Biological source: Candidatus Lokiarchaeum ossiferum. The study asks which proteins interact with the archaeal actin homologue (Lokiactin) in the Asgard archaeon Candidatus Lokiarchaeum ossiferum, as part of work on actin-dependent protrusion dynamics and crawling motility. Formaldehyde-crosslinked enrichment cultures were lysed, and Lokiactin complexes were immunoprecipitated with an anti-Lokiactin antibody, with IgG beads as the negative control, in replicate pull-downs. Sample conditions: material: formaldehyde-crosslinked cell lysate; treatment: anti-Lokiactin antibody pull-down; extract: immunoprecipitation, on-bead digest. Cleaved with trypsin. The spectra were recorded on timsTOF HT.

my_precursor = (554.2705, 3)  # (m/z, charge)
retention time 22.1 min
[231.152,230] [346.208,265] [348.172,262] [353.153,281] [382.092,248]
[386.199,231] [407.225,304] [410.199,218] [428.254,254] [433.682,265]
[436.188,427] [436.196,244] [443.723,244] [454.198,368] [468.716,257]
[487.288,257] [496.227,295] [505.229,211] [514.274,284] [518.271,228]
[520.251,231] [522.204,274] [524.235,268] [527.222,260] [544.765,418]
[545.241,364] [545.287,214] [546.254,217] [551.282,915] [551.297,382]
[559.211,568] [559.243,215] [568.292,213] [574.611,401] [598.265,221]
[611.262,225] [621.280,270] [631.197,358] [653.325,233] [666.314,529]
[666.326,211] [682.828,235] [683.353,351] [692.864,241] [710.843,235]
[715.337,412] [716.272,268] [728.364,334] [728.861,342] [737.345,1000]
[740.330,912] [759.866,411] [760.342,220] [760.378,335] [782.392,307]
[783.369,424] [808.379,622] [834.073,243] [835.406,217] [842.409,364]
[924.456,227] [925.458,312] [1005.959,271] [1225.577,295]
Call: AAAGSHTGSLAADGSIM[Oxidation]K
Confidence in the match: 0.90
Modifications: oxidation on M17 | Precursor mass error: +0.6 ppm | Cleavages seen: 7 of 17 | Organism: Candidatus Lokiarchaeum | Neutral mass: 1659.790 Da | Residues the ladder does not order: A3-S9, G14-S15, I16-K18
Peak annotations:
* 407.23 = y3
* 551.28 = y5
* 666.31 = y6
* 737.35 = y7
* 808.38 = y8
* 759.87 = y16++
* 740.33 = b9
* 924.46 = b11
* 487.29 = y5-CH4SO
* 715.34 = y15-H2O++
* 835.41 = b10-H2O
* 353.15 = internal AGSH